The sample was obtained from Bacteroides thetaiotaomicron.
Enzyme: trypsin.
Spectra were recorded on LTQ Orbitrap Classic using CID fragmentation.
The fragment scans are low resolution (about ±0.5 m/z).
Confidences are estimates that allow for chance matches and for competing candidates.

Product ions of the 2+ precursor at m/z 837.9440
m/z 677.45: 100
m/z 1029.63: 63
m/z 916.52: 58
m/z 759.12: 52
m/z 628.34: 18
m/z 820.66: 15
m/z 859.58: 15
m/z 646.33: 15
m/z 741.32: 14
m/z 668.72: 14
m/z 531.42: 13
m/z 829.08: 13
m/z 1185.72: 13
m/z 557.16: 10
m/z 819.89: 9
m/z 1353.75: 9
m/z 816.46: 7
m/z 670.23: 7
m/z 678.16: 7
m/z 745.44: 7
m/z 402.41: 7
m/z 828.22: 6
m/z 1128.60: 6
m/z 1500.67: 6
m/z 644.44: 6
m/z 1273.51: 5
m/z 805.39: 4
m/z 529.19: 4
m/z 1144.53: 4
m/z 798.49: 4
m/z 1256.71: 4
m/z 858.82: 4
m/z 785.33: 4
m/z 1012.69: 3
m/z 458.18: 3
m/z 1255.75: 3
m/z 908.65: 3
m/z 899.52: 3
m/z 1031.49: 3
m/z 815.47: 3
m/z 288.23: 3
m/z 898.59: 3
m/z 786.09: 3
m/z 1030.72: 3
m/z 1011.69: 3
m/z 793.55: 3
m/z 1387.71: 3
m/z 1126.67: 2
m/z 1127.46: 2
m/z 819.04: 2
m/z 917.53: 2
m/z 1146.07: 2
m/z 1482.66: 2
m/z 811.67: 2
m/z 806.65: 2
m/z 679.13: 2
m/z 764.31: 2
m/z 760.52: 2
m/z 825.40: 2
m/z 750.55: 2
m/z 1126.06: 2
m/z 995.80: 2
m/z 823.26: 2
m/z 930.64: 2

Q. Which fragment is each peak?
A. 288.23 y2, 402.41 y3, 529.19 b6-H2O, 531.42 y4, 628.34 b7-H2O, 644.44 y5, 646.33 b7, 677.45 y13(2+), 741.32 b8-H2O, 745.44 y6, 759.12 y14(2+), 798.49 b9-H2O, 816.46 b9, 829.08 precursor-H2O(2+), 859.58 y7, 898.59 y8-H2O, 899.52 y8-NH3, 916.52 y8, 917.53 y8 isotope, 1011.69 y9-H2O, 1029.63 y9, 1030.72 y9 isotope, 1031.49 b11, 1126.67 b12-H2O, 1128.60 y10, 1144.53 b12, 1185.72 y11, 1255.75 b13-H2O, 1353.75 y13, 1387.71 b14, 1500.67 b15

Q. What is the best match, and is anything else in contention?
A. ASYPAGVIGNTLENLR
Chance of being right: 0.99

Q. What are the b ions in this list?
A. b7, b9, b11, b12, b14 and b15.

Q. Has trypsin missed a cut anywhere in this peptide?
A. None.